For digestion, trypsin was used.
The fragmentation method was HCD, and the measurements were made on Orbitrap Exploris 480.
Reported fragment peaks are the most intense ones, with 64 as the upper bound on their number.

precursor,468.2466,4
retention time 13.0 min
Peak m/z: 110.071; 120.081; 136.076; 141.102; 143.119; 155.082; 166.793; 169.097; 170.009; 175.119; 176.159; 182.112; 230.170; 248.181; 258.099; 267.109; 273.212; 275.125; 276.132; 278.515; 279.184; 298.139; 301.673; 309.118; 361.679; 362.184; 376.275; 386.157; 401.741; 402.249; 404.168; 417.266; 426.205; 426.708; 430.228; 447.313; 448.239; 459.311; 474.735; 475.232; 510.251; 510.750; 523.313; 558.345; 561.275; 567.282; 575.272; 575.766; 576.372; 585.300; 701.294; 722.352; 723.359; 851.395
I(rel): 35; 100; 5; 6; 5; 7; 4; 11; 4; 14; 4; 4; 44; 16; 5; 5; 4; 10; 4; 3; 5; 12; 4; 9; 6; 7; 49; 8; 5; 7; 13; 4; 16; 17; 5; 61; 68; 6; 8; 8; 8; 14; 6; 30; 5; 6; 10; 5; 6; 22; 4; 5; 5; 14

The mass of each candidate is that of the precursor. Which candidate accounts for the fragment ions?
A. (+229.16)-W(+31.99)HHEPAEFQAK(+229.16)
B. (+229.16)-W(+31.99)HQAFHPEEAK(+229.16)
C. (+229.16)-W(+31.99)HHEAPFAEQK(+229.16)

(+229.16)-W(+31.99)HHEPAEFQAK(+229.16), option A.

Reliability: fairly high, 90%
Matched peaks:
- 376.275: y1 +K(+229.16)
- 447.313: y2 +A
- 448.239: b1 +(+229.16)-W(+31.99)
- 585.300: b2 +H
- 722.352: b3 +H
- 361.679: b3++
- 851.395: b4 +E
- 426.205: b4++
- 474.735: b5++ +P
- 510.251: b6++ +A
- 475.232: b9+++ +EFQ
- 558.345: y3-NH3
- 567.282: b2-H2O
- 141.102: int PA-CO
- 169.097: int PA
- 267.109: int HE
- 275.125: int HH
- 276.132: int FQ
- 298.139: int EPA
- 386.157: int HHE-H2O
- 404.168: int HHE
- 110.071: imm. H
- 120.081: imm. F
- 230.170: intact tag
- 426.708: b4++ isotope